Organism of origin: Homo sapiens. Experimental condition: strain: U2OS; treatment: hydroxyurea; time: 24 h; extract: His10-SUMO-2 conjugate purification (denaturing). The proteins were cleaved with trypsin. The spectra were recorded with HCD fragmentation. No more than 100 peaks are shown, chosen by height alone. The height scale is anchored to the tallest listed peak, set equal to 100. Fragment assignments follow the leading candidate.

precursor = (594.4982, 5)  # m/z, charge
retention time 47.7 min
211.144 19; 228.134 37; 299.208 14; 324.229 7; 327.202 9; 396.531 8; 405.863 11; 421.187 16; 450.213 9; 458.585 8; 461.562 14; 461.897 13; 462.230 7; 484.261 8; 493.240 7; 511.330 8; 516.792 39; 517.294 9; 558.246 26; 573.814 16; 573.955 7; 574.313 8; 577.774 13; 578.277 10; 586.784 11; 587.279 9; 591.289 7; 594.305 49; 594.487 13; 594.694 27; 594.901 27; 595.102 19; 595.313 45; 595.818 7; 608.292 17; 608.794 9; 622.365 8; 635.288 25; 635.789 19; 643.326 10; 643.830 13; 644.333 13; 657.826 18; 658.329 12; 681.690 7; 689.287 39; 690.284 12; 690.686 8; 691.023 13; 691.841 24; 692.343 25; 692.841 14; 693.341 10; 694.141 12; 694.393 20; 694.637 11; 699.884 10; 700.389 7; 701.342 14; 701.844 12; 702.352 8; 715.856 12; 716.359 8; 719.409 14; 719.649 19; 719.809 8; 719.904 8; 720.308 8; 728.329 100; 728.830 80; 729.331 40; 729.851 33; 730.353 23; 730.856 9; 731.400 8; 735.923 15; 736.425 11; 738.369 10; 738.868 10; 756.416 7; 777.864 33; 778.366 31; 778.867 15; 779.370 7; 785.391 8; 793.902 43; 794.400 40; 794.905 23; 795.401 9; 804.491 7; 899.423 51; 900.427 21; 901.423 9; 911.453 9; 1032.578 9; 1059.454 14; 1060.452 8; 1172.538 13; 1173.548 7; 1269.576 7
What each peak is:
| m/z | ion |
|---|---|
| 421.19 | y3 +C(cam)NK |
| 558.25 | y4 +H |
| 689.29 | y5 +M |
| 899.42 | y7 +PI |
| 450.21 | y7 2+ |
| 1059.45 | y8 +C(cam) |
| 1172.54 | y9 +L |
| 691.84 | y11 2+ +PI |
| 461.56 | y11 3+ |
| 608.29 | b10 2+ |
| 405.86 | b10 3+ |
| 657.83 | b11 2+ +V |
| 701.34 | b12 2+ +S |
| 729.85 | b13 2+ +G |
| 793.90 | b14 2+ +K |
| 690.69 | b18 3+ |
| 692.34 | b12-H2O 2+ |
| 785.39 | b14-NH3 2+ |
| 324.23 | int PIL |
| 484.26 | int PILC(cam) |
| 694.39 | int PILC(cam)PI |
| 461.90 | y11 3+ 13C |
| 462.23 | y11 3+ 13C2 |
| 608.79 | b10 2+ 13C |
| 658.33 | b11 2+ 13C |
| 690.28 | y5 13C |
| 691.02 | b18 3+ 13C |
| 692.84 | b12-H2O 2+ 13C |
| 693.34 | b12-H2O 2+ 13C2 |
| 701.84 | b12 2+ 13C |
| 702.35 | b12 2+ 13C2 |
| 730.35 | b13 2+ 13C |
| 730.86 | b13 2+ 13C2 |
| 794.40 | b14 2+ 13C |
| 794.91 | b14 2+ 13C2 |
| 795.40 | b14 2+ 13C3 |
| 900.43 | y7 13C |
| 901.42 | y7 13C2 |
| 1060.45 | y8 13C |
| 1173.55 | y9 13C |
Possible peptides:
* (carb)-SSFRRGGHTWVSGKPILC(cam)PIMHC(cam)NK 99%
Modifications: carbamylation on the N-terminus, carbamidomethylation on C18 and carbamidomethylation on C23
Monoisotopic mass: 2967.4531 Da
Precursor error: +0.5 ppm
Bond coverage: 11 of 24
Protein match: E3 SUMO-protein ligase ZNF451 (ZNF451, Q9Y4E5)
Residues: 154-178
Species: Homo sapiens
Neutral mass: 2967.455 Da
Residues the ladder does not order: S1-W10, P15-I16, P19-I20, C23-K25